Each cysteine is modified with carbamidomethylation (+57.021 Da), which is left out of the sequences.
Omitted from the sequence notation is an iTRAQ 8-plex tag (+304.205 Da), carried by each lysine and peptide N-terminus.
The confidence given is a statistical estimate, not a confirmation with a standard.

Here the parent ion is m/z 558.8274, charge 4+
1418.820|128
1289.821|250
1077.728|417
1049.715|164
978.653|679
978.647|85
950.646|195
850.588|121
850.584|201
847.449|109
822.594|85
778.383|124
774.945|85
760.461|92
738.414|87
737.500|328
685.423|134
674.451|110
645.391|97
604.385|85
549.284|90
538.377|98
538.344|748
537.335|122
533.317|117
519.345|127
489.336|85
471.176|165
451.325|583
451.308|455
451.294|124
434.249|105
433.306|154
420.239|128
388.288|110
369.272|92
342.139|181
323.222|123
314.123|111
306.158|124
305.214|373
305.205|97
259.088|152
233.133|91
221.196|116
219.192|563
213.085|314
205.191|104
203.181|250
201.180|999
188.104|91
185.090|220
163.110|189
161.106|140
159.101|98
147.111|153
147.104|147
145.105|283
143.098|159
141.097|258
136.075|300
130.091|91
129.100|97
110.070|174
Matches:
- KLQVPDEEFSK (99%)
PTMs: only the fixed ones | Mass error: -5.6 ppm | Share of listed intensity explained: 33% | Measured neutral mass: 2231.280 Da | Stretches of unproven order: P5-D6
Interpreted peaks: {"y2": 538.344, "b3": 978.653, "y1": 451.325, "b4": 1077.728, "cleaved tag": 305.214, "b1": 737.500, "b6": 1289.821, "a3": 950.646, "y1-H2O": 433.306, "y3": 685.423, "b7": 1418.820, "b2": 850.588, "a2": 822.594}

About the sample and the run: The specimen is from Arachis hypogaea. Conditions of this sample: run type: fraction series; material: shell; extract: high-pH reversed-phase peptide fraction; itraq channels: mixed treatment conditions. Enzyme: trypsin. The instrument used was TripleTOF 5600.